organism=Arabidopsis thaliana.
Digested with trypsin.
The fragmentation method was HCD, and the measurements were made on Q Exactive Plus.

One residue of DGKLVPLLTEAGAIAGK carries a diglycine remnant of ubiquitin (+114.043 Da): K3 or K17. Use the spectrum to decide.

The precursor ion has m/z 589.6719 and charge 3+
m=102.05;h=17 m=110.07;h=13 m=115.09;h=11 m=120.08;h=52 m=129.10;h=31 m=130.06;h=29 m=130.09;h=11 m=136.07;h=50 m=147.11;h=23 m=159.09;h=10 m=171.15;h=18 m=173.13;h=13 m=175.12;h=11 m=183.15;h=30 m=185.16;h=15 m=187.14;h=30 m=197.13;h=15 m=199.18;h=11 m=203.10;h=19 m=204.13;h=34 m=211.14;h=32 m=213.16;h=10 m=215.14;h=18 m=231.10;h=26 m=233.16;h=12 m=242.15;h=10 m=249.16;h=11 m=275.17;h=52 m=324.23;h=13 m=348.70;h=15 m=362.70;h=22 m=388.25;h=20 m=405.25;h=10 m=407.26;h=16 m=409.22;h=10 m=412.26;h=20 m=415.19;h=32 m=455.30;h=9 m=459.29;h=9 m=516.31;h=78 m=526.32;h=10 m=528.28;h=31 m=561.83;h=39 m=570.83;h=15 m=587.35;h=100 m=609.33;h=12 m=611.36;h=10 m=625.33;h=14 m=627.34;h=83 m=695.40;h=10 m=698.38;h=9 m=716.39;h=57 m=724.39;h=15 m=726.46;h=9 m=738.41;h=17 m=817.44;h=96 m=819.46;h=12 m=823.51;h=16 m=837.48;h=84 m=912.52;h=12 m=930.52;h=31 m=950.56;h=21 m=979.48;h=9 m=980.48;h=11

The site is K3: DGK(+114.04)LVPLLTEAGAIAGK. ion(s): y7 at 587.35, y9 at 817.44 and b7 at 837.48 | fits: K3 | does not fit: K17.

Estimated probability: 99%
Peak labels:
147.11,y1
204.13,y2
275.17,y3
388.25,y4
459.29,y5
516.31,y6
587.35,y7
716.39,y8
817.44,y9
409.22,y9++
930.52,y10
570.83,y12++
415.19,b3
528.28,b4
627.34,b5
724.39,b6
362.70,b6++
837.48,b7
950.56,b8
129.10,y1-H2O
130.09,y1-NH3
698.38,y8-H2O
912.52,y10-H2O
561.83,y12-H2O++
611.36,y13-H2O++
609.33,b5-H2O
819.46,b7-H2O
738.41,b14-NH3++
183.15,internal PL-CO
185.16,internal LV-CO
187.14,internal LT-CO
197.13,internal VP
203.10,internal TE-CO
211.14,internal PL
213.16,internal LV
215.14,internal LT
231.10,internal TE
242.15,internal GAI
324.23,internal PLL
455.30,internal K(+114.04)LV
102.05,imm(E)